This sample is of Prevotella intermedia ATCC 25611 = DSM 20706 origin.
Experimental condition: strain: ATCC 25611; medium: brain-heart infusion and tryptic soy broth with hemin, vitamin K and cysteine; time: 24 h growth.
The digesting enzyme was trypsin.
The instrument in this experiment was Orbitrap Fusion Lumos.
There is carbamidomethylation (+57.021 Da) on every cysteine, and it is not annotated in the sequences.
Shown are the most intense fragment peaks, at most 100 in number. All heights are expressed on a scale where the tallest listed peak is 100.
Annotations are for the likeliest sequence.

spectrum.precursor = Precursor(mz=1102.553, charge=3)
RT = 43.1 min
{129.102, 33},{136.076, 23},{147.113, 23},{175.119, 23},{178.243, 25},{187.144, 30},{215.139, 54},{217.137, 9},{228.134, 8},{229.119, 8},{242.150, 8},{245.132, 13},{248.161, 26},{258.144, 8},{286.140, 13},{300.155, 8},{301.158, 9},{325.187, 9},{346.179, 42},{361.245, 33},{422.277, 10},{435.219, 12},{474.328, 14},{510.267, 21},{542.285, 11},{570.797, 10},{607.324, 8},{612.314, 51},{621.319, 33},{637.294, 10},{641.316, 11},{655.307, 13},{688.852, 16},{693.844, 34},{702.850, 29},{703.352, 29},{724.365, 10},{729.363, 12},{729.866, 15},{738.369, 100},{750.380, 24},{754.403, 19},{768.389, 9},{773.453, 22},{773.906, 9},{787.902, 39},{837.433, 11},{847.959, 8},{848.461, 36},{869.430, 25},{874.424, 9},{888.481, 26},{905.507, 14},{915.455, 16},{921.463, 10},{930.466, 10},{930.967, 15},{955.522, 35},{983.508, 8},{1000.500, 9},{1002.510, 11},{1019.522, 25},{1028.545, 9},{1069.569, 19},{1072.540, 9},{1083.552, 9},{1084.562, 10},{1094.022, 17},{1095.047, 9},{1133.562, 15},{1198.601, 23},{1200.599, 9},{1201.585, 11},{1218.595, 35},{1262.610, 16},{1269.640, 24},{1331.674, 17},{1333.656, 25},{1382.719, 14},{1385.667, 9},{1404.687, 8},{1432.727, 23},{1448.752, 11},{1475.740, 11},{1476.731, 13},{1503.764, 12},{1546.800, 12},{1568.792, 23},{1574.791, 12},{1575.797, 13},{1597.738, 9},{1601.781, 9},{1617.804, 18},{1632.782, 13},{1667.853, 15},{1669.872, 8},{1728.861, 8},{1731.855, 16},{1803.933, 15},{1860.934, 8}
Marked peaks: [(175.119, "y1 +R"), (1019.522, "y8"), (510.267, "y8(2+)"), (1133.562, "y9 +N"), (1262.610, "y10 +E"), (1333.656, "y11 +A"), (1575.797, "y13 +EI"), (1632.782, "y14 +G"), (1731.855, "y15 +V"), (1617.804, "y28(2+)"), (641.316, "b5"), (754.403, "b6 +I"), (869.430, "b7 +D"), (435.219, "b7(2+)"), (1083.552, "b9 +LT"), (542.285, "b9(2+)"), (570.797, "b10(2+) +G"), (621.319, "b11(2+) +T"), (1404.687, "b12 +Y"), (702.850, "b12(2+)"), (1475.740, "b13 +A"), (738.369, "b13(2+)"), (1574.791, "b14 +V"), (787.902, "b14(2+)"), (837.433, "b15(2+) +V"), (930.466, "b17(2+) +GE"), (955.522, "y8-CH4SO"), (1002.510, "y8-NH3"), (1069.569, "y9-CH4SO"), (1198.601, "y10-CH4SO"), (1269.640, "y11-CH4SO"), (1568.792, "y14-CH4SO"), (1667.853, "y15-CH4SO"), (612.314, "b11-H2O(2+)"), (693.844, "b12-H2O(2+)"), (729.363, "b13-H2O(2+)"), (729.866, "b13-NH3(2+)"), (921.463, "b17-H2O(2+)"), (1546.800, "a14"), (286.140, "VGE internal"), (300.155, "GEI internal"), (136.076, "imm(Y)"), (703.352, "b12(2+) 13C"), (930.967, "b17(2+) 13C"), (1084.562, "b9 13C"), (1476.731, "b13 13C")]
Call: AFREHIDLTGTYAVVGEIAENPETM(ox)KIER
Confidence in the match: near certain
Also possible: none in contention
Monoisotopic mass: 3304.6398 Da; Explained intensity: 52%; Backbone bonds with an ion: 18 of 28; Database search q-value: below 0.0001; Residues the ladder does not order: F2-H5, L8-T9, P22-E28
Another precursor seems to contribute: TLMLQNATINSEDNNAILTK (2+), giving y1 147.113, b2 215.139, y2 248.161, b3 346.179, y3 361.245, y4 474.328, y7 773.453, y8 888.481, y11 1218.595, y12 1331.674, y13 1432.727, y14 1503.764